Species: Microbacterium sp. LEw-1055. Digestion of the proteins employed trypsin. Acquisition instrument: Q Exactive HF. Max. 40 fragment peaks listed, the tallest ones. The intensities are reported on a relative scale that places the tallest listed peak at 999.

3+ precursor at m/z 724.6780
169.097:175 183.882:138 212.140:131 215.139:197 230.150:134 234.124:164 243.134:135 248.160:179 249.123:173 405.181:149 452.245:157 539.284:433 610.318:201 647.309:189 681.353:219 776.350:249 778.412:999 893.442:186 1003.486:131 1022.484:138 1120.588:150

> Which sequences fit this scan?
  M[Oxidation]KELEELNFEDPAASGFTK, high

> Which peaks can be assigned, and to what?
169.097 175 int PA
183.882 138 unassigned
212.140 131 b2-CH4SO
215.139 197 int EL-CO
230.150 134 y2-H2O
234.124 164 unassigned
243.134 135 int EL
248.160 179 y2
249.123 173 int FT
405.181 149 b3
452.245 157 y4
539.284 433 y5
610.318 201 y6
647.309 189 b5
681.353 219 y7
776.350 249 b6
778.412 999 y8
893.442 186 y9
1003.486 131 b8
1022.484 138 y10
1120.588 150 unassigned